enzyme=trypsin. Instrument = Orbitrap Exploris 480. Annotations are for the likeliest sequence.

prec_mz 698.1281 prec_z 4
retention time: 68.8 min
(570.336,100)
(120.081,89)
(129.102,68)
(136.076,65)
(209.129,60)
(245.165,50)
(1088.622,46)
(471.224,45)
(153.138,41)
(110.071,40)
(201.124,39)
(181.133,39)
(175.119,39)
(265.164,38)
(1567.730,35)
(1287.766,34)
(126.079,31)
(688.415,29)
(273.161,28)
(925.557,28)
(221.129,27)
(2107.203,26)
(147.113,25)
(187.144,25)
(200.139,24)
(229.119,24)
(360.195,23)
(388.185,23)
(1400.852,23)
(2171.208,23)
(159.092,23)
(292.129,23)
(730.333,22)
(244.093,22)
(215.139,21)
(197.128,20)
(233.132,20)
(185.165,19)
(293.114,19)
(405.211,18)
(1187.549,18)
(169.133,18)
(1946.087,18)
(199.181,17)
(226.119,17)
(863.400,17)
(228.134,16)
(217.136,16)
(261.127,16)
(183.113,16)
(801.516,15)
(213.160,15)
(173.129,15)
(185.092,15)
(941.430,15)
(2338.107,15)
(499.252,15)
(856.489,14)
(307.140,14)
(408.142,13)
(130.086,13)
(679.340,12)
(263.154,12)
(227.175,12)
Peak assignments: 136.076 immonium Y, 175.119 y1, 197.128 b2-CH4SO, 226.119 int PGA, 228.134 int GAV, 233.132 a2, 261.127 b2, 360.195 b3, 570.336 y6, 925.557 y9, 1088.622 y10, 1287.766 y12, 1946.087 y18, 2107.203 y20-CH4SO, 2171.208 y20
Leading candidate: M[+15.9949]LVMQPQGLM[+15.9949]DIIAKYNIKPGAVAR (confidence 55%); alternatively M[+15.9949]LVM[+15.9949]QPQGLMDIIAKYNIKPGAVAR (confidence 35%)
Observed mass: 2788.483 Da